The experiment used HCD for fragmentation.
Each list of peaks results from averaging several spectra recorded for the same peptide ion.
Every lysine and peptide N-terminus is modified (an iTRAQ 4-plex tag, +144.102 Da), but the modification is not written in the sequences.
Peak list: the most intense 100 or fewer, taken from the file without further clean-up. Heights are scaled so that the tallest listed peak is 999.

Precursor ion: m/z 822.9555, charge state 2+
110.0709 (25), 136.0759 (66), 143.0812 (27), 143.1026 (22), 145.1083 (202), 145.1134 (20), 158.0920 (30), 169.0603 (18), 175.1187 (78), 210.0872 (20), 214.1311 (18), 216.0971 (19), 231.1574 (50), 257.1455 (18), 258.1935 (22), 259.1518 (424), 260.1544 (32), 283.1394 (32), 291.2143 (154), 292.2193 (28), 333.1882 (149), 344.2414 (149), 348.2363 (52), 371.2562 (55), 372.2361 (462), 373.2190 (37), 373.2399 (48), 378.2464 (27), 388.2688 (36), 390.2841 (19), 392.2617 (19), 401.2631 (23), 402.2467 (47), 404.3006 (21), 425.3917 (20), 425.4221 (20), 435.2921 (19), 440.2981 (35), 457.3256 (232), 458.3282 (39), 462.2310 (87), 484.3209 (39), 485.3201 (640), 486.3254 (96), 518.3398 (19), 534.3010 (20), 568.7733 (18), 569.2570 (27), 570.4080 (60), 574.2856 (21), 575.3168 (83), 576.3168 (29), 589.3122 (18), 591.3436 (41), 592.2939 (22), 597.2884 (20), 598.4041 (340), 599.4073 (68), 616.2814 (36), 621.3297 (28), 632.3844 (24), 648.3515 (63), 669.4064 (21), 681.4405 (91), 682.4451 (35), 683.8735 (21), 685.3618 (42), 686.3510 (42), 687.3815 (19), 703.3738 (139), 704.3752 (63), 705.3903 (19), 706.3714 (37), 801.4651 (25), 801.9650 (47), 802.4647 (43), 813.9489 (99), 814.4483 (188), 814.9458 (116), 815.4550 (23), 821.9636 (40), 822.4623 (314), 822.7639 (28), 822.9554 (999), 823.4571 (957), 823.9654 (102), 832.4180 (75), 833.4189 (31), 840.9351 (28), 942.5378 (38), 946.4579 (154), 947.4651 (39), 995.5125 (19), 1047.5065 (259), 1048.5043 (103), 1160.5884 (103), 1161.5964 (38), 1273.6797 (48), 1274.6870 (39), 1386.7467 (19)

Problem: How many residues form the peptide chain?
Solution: A total of 13 residues.

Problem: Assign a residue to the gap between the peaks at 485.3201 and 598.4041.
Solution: The residue matching the gap of 113.0840 is leucine or isoleucine (L/I), residue mass 113.0841.

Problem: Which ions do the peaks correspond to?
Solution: 175.1187 = y1, 333.1882 = y3, 462.2310 = y4, 575.3168 = y5, 703.3738 = y6, 832.4180 = y7, 946.4579 = y8, 1047.5065 = y9, 1160.5884 = y10, 1273.6797 = y11, 1386.7467 = y12, 259.1518 = b1, 372.2361 = b2, 485.3201 = b3, 598.4041 = b4, 942.5378 = b7, 158.0920 = y1-NH3, 685.3618 = y6-H2O, 686.3510 = y6-NH3, 681.4405 = b5-H2O, 231.1574 = a1, 344.2414 = a2, 457.3256 = a3, 570.4080 = a4, 813.9489 = parent-H2O++, 814.4483 = parent-NH3++, 822.9554 = parent++, 216.0971 = TN internal, 145.1083 = cleaved tag, 260.1544 = b1 iso1, 373.2399 = b2 iso1, 458.3282 = a3 iso1, 486.3254 = b3 iso1, 576.3168 = y5 iso1, 599.4073 = b4 iso1, 682.4451 = b5-H2O iso1, 704.3752 = y6 iso1, 705.3903 = y6 iso2, 814.9458 = parent-NH3++ iso1, 815.4550 = parent-NH3++ iso2, 823.4571 = parent++ iso1, 823.9654 = parent++ iso2, 833.4189 = y7 iso1, 947.4651 = y8 iso1, 1048.5043 = y9 iso1, 1161.5964 = y10 iso1, 1274.6870 = y11 iso1

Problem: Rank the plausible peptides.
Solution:
* NILLTNEQLESAR: 99%